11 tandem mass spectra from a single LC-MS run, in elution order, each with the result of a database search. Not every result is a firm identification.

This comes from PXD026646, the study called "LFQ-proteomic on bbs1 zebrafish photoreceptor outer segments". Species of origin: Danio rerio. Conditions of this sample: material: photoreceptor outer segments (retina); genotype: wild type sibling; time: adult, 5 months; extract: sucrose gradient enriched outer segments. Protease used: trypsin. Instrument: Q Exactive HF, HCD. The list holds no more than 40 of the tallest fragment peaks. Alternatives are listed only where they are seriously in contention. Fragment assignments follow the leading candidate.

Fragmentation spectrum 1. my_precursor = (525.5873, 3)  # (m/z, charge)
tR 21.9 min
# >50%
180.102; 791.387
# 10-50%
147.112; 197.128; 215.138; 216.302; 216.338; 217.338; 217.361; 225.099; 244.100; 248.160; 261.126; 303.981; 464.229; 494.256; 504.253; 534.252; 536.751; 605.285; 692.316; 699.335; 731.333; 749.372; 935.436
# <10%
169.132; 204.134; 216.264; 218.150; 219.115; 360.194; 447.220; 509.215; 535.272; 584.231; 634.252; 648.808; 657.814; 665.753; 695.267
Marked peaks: y(1) 147.112, b(2)-CH4SO 197.128, y(2) 218.150, b(2) 261.126, prec-CH4SO³⁺ 504.253, y(12)²⁺ 536.751, y(14)-H2O²⁺ 648.808, y(14)²⁺ 657.814, y(15)-CH4SO²⁺ 699.335, y(15)²⁺ 731.333, y(9) 749.372, y(11) 935.436
Sequence: LM[Oxidation]ELHGEGGSTSAAAK [90%]
Modifications: oxidation on M2; Share of listed intensity explained: 29%; Bond coverage: 7 of 15; Taxon: Danio rerio; Order not fixed by the main ion series: E3-L4, G6-E7, G8-A14

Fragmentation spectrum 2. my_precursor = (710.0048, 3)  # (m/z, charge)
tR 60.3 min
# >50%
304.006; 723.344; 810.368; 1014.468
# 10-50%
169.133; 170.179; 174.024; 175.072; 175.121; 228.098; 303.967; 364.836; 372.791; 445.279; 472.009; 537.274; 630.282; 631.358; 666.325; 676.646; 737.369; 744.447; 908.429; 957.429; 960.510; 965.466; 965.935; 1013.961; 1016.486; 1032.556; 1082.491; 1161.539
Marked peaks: a(2) 169.133, y(1) 175.121, y(4) 537.274, y(5) 666.325, y(6) 723.344, y(7) 810.368, y(8) 957.429, b(9) 965.466, y(18)²⁺ 1013.961, y(9) 1014.468, y(10) 1161.539
Sequence: VPDGKPENQFGFSGEFQSR selected as M+2 [99%]
Modifications: none; Share of listed intensity explained: 44%; Bond coverage: 9 of 18; Taxon: Danio rerio; Order not fixed by the main ion series: P2-Q9, F16-S18

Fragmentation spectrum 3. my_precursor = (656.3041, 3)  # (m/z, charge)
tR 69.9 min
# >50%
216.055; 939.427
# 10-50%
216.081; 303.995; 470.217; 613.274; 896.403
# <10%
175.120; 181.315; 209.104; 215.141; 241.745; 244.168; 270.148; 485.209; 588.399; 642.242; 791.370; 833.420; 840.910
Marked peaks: y(1) 175.120, b(2) 209.104, b(5) 613.274, y(7) 896.403
Sequence: AHFEQWGTLTDC[Carbamidomethyl]VVM[Oxidation]R selected as M+1 [90%]
Modifications: carbamidomethylation on C12 and oxidation on M15; Share of listed intensity explained: 13%; Bond coverage: 4 of 15; Taxon: Danio rerio; Order not fixed by the main ion series: A1-H2, F3-Q5, W6-L9, T10-M15

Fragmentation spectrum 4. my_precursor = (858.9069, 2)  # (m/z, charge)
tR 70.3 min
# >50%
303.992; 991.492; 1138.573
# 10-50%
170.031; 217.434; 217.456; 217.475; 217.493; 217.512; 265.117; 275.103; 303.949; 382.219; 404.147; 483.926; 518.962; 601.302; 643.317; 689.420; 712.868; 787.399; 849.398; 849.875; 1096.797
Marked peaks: a(2) 265.117, b(2)-H2O 275.103, b(3)-H2O 404.147, y(5) 601.302, y(7) 787.399, prec-H2O²⁺ 849.398, prec-NH3²⁺ 849.875, y(9) 991.492, y(10) 1138.573
Sequence: EYEGVFGFSVSHTTR selected as M+1 [90%]
Modifications: none; Share of listed intensity explained: 43%; Bond coverage: 4 of 14; Taxon: Danio rerio; Order not fixed by the main ion series: E1-V5, G7-F8, S9-V10, S11-R15

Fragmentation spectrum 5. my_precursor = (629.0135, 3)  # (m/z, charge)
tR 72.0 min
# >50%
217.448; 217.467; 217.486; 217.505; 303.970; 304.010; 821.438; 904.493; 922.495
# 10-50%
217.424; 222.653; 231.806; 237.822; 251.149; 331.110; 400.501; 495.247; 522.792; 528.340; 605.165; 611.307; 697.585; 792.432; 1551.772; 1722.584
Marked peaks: b(2) 251.149, y(5) 611.307, b(7) 792.432, y(7) 821.438, y(8) 922.495
Sequence: LHQTALQAVTPITSFEK selected as M+1 [90%]
Modifications: none; Share of listed intensity explained: 24%; Bond coverage: 5 of 16; Taxon: Danio rerio; Order not fixed by the main ion series: L1-H2, Q3-Q7, A8-V9, P11-I12, T13-K17

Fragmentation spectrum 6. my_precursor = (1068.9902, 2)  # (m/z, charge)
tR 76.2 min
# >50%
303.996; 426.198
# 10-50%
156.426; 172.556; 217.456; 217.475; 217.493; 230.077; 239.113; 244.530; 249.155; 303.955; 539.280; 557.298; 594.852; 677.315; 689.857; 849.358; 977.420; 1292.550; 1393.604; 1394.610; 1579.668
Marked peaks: b(2) 230.077, b(4)-H2O 426.198, b(5)-H2O 539.280, b(5) 557.298, y(6) 677.315, y(8) 849.358, y(9) 977.420, y(12) 1292.550, y(13) 1393.604, y(13) 13C 1394.610, y(14) 1579.668
Sequence: DNLTLWTSDIQGDGEEQSK selected as M+1 [90%]
Modifications: none; Share of listed intensity explained: 56%; Bond coverage: 7 of 18; Taxon: Danio rerio; Order not fixed by the main ion series: D1-N2, L3-L5, S8-I10, G12-D13, G14-K19

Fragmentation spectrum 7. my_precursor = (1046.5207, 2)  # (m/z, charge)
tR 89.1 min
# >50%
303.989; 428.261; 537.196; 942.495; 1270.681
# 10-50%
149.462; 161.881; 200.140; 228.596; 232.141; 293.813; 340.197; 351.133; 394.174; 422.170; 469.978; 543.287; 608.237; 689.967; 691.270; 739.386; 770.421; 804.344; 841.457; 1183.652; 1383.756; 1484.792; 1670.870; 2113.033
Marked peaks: b(2) 200.140, y(2) 232.141, b(3) 351.133, a(4) 394.174, b(4) 422.170, y(4) 428.261, b(5) 537.196, y(5) 543.287, b(6) 608.237, b(7)-H2O 691.270, y(7) 770.421, b(8)-H2O 804.344, y(8) 841.457, y(9) 942.495, y(11) 1183.652, y(12) 1270.681, y(13) 1383.756, y(14) 1484.792, y(16) 1670.870
Sequence: KAC[Trioxidation]ADATLSQITANIDPVGR [30%]

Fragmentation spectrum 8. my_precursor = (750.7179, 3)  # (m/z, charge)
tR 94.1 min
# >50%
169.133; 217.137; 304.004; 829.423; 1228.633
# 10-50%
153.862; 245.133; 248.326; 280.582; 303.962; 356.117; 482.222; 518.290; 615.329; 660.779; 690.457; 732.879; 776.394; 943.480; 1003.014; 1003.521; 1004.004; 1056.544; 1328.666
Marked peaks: a(2) 217.137, b(2) 245.133, y(4) 482.222, y(7) 829.423, y(8) 943.480, y(9) 1056.544, y(11) 1228.633
Sequence: LMSESLM[Oxidation]LVTALNPHIGYDK selected as M+2 [90%]
Modifications: oxidation on M7; Share of listed intensity explained: 40%; Bond coverage: 6 of 19; Taxon: Danio rerio; Order not fixed by the main ion series: L1-M2, S3-V9, T10-A11, P14-I16, G17-K20

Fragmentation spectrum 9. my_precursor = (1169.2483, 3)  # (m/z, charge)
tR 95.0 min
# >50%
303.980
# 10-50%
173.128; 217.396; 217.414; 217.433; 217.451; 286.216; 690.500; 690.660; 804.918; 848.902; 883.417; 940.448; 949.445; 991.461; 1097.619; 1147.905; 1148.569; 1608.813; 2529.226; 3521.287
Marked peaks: y(16)²⁺ 804.918, b(15)²⁺ 848.902, b(17)-NH3²⁺ 940.448, y(10) 1097.619, b(11) 1148.569, y(16) 1608.813
Sequence: FNGGGHINHTIFWTNLSPNGGGEPQGELLEAIK selected as M+1 [60%]

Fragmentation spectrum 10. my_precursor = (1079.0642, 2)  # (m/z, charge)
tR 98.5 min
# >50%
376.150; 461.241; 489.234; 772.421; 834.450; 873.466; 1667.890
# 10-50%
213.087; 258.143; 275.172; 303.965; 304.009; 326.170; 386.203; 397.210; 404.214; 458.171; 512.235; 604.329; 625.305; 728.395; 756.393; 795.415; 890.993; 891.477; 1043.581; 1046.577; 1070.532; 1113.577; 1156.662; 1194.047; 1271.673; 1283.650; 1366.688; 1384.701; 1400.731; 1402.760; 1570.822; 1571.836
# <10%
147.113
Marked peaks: y(1) 147.113, internal PD 213.087, y(2)-NH3 258.143, y(2) 275.172, internal PDL 326.170, b(3) 376.150, y(3)-H2O 386.203, internal PGLE 397.210, y(3) 404.214, a(4) 461.241, b(4) 489.234, internal PGLED 512.235, y(5) 604.329, b(6)-H2O 625.305, a(7) 728.395, b(7) 756.393, y(7) 772.421, y(16)²⁺ 834.450, y(8) 873.466, y(17)²⁺ 890.993, y(10) 1043.581, y(11) 1156.662, y(12) 1271.673, b(12) 1283.650, b(13)-H2O 1366.688, b(13) 1384.701, y(13) 1400.731, y(15) 1570.822, y(15) 13C 1571.836, y(16) 1667.890
Sequence: YPDLPGLEDLGITPASIEQK selected as M+1 [99%]
Modifications: none; Share of listed intensity explained: 87%; Bond coverage: 13 of 19; Taxon: Danio rerio; Order not fixed by the main ion series: Y1-D3, G6-L7, G11-I12, P14-A15, S16-I17

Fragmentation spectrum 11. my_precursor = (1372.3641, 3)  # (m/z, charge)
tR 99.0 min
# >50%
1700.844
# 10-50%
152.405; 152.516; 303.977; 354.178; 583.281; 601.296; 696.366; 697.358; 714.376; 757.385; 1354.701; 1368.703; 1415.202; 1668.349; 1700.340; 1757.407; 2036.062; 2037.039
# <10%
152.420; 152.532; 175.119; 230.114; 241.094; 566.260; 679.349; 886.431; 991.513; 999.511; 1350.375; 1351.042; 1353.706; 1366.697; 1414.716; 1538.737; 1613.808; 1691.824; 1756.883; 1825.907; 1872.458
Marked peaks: y(1) 175.119, b(3)-H2O 241.094, b(4)-H2O 354.178, b(6)-H2O 583.281, b(6) 601.296, b(7)-H2O 696.366, b(7)-NH3 697.358, b(7) 714.376, y(25)²⁺ 1414.716, y(27)²⁺ 1538.737, y(14) 1613.808, y(30)-CH4SO²⁺ 1668.349, y(30)-NH3²⁺ 1691.824, y(30)²⁺ 1700.340, y(30)²⁺ 13C 1700.844, y(31)²⁺ 1756.883, y(16) 1825.907, y(18) 2036.062
Sequence: NGSITQIPILTM[Oxidation]PNDDITHPIPDLTGYITEGQVYVDR selected as M+2 [60%]